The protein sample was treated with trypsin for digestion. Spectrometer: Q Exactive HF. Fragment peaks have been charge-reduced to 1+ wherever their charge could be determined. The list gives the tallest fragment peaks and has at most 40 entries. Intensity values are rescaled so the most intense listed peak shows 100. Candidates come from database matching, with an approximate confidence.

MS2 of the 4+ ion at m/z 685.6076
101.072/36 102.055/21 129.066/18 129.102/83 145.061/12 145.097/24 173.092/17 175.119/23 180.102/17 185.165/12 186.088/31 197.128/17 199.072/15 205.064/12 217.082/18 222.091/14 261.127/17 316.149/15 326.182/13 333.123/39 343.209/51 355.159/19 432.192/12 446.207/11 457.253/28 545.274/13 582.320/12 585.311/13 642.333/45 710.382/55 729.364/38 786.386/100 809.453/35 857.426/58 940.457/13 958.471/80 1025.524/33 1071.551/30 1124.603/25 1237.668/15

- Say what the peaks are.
  175.119 [y1], 343.209 [y3], 457.253 [y4], 585.311 [y5], 642.333 [y6], 729.364 [y7], 786.386 [y8], 857.426 [y9], 958.471 [y10], 1071.551 [y11], 129.066 [b2], 582.320 [b6], 710.382 [b7], 809.453 [b8], 1025.524 [b10], 1124.603 [b11], 326.182 [y3-NH3], 940.457 [y10-H2O], 101.072 [a2], 145.061 [int GS], 145.097 [int TA-CO], 173.092 [int TA], 186.088 [int GQ], 199.072 [int SE-H2O], 205.064 [int M[+15.9949]G], 217.082 [int SE], 261.127 [int IM[+15.9949]], 316.149 [int VSE], 333.123 [int M[+15.9949]GQ], 355.159 [int PEQ], 432.192 [int M[+15.9949]GQV], 446.207 [int IM[+15.9949]GQ], 102.055 [imm E]

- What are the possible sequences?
  * AGVKPEQVSEVIM[+15.9949]GQVLTAGSGQNPAR (0.99)

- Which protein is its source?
  Acetyl-CoA acetyltransferase (phaA, P14611), residues 41 to 67.

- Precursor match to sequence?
  The m/z should be 685.6078 in theory, so the error is -0.3 ppm.